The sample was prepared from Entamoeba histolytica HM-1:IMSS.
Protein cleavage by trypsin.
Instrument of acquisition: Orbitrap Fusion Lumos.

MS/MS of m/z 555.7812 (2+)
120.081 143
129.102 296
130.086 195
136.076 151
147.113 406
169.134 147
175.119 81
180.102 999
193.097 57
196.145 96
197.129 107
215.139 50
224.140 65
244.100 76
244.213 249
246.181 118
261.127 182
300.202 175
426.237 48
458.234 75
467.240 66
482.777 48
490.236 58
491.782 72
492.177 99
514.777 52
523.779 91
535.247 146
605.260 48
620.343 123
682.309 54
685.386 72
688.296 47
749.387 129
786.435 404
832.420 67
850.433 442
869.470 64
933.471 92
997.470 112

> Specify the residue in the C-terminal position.
K, lysine.

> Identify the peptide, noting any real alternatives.
LM(+15.99)TENM(+15.99)IVK (99%)

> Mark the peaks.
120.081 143 ?
129.102 296 y1-H2O+
130.086 195 y1-NH3+
136.076 151 ?
147.113 406 y1+
169.134 147 ?
175.119 81 ?
180.102 999 ?
193.097 57 ?
196.145 96 ?
197.129 107 b2-CH4SO+
215.139 50 ?
224.140 65 ?
244.100 76 ?
244.213 249 ?
246.181 118 y2+
261.127 182 b2+
300.202 175 ?
426.237 48 ?
458.234 75 ?
467.240 66 ?
482.777 48 ?
490.236 58 y8-H2O++
491.782 72 ?
492.177 99 internal M(+15.99)TEN
514.777 52 ?
523.779 91 prec-CH4SO++
535.247 146 ?
605.260 48 b5+
620.343 123 y5+
682.309 54 ?
685.386 72 y6-CH4SO+
688.296 47 b6-CH4SO+
749.387 129 y6+
786.435 404 y7-CH4SO+
832.420 67 y7-H2O+
850.433 442 y7+
869.470 64 ?
933.471 92 y8-CH4SO+
997.470 112 y8+